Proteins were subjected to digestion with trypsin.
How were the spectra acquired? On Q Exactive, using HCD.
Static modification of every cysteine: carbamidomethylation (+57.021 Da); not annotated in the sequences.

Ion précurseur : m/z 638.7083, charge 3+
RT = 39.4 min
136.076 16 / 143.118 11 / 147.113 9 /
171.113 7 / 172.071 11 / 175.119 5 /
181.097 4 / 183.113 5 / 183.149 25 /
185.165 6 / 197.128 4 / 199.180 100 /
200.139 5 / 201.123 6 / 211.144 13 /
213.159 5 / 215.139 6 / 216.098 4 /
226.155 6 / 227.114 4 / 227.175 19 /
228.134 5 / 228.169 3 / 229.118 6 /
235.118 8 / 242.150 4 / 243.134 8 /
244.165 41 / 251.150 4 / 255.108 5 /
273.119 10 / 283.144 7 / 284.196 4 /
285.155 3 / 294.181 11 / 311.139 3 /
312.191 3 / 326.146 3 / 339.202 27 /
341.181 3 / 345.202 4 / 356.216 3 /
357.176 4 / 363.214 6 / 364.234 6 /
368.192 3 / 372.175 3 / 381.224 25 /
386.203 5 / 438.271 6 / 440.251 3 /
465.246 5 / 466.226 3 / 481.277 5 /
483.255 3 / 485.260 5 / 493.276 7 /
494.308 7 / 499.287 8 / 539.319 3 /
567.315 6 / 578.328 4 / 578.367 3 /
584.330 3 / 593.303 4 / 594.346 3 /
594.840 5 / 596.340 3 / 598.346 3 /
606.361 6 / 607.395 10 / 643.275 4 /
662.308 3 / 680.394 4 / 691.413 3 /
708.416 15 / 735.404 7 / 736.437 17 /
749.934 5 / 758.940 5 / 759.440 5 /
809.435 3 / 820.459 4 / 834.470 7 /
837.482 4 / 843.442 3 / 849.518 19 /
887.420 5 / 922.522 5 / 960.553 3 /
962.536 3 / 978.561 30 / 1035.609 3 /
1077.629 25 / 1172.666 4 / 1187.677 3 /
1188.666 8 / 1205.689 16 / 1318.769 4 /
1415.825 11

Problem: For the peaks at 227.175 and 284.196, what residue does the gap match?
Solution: Gap 57.021: glycine (G), residue mass 57.021.

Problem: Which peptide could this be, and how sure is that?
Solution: LIGNTPIQVEIELLHPK, 99%

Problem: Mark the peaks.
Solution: 147.113 = y1, 244.165 = y2, 381.224 = y3, 494.308 = y4, 607.395 = y5, 736.437 = y6, 849.518 = y7, 978.561 = y8, 1077.629 = y9, 539.319 = y9++, 1205.689 = y10, 1318.769 = y11, 1415.825 = y12, 708.416 = y12++, 758.940 = y13++, 227.175 = b2, 284.196 = b3, 499.287 = b5, 596.340 = b6, 837.482 = b8, 226.155 = y2-H2O, 363.214 = y3-H2O, 960.553 = y8-H2O, 1187.677 = y10-H2O, 1188.666 = y10-NH3, 594.346 = y10-H2O++, 594.840 = y10-NH3++, 749.934 = y13-H2O++, 481.277 = b5-H2O, 578.328 = b6-H2O, 691.413 = b7-H2O, 820.459 = b8-NH3, 199.180 = a2, 143.118 = internal IG-CO, 171.113 = internal IG, 172.071 = internal GN, 183.149 = internal PI-CO, 200.139 = internal QV-CO, 201.123 = internal VE-CO, 211.144 = internal PI, 215.139 = internal EI-CO, 216.098 = internal NT, 228.134 = internal QV, 229.118 = internal VE, 235.118 = internal HP, 242.150 = internal IQ, 243.134 = internal EI, 251.150 = internal LH, 255.108 = internal GNT-H2O, 273.119 = internal GNT, 285.155 = internal IGN, 294.181 = internal TPI-H2O, 312.191 = internal TPI, 339.202 = internal PIQ, 356.216 = internal IEL, 357.176 = internal QVE, 364.234 = internal LLH, 372.175 = internal EIE, 386.203 = internal IGNT, 438.271 = internal PIQV, 440.251 = internal TPIQ, 485.260 = internal EIEL, 493.276 = internal ELLH, 567.315 = internal PIQVE, 680.394 = internal PIQVEI, 759.440 = y13++ iso1

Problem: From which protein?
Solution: Homoserine O-acetyltransferase (metAA, A3DGI7, Acetivibrio thermocellus), residues 57 to 73.

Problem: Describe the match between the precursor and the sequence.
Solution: m/z calculated: 638.7068. Resulting error: +2.3 ppm.

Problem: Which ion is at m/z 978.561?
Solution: m/z 978.561 represents y8, namely the last 8 residues (EIELLHPK), charge 1+.

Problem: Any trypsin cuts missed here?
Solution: Zero.